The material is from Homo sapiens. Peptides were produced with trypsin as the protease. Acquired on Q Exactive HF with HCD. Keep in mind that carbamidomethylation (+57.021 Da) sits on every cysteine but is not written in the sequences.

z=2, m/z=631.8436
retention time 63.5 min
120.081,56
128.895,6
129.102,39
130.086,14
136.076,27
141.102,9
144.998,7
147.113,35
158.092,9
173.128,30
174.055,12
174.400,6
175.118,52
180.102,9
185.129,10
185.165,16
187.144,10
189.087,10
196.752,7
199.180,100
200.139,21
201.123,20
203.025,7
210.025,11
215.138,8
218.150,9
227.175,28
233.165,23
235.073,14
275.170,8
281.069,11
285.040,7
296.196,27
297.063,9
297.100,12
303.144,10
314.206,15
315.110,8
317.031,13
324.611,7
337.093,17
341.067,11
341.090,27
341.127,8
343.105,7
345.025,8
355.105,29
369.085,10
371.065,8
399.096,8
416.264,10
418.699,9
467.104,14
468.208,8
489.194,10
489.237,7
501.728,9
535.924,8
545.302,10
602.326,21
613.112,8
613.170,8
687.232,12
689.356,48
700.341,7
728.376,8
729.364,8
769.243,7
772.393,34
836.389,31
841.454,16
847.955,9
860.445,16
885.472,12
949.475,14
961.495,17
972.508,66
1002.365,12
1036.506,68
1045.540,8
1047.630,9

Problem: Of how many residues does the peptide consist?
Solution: 11 amino acid residues.

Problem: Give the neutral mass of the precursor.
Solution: The expression (m/z − 1.00728) × 2 evaluates to 1261.673 Da.

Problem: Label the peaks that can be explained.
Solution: 158.092 (y1-NH3); 175.118 (y1); 199.180 (a2); 227.175 (b2); 296.196 (b3-H2O); 314.206 (b3); 416.264 (y3); 418.699 (y7^2); 545.302 (y4); 602.326 (y5); 689.356 (y6); 772.393 (y7-CH4SO); 836.389 (y7); 885.472 (y8-CH4SO); 949.475 (y8); 972.508 (y9-CH4SO); 1036.506 (y9)

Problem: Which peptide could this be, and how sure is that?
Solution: LISLM[Oxidation]SGELQR [very strong]

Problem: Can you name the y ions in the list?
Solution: y1, y3, y4, y5, y6, y7, y8 and y9.

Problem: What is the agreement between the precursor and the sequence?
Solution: The m/z should be 631.8423 in theory, so the error is +2.1 ppm.

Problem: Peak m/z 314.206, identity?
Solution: Assignment for m/z 314.206: b3, i.e. the first 3 residues (LIS), charge 1+.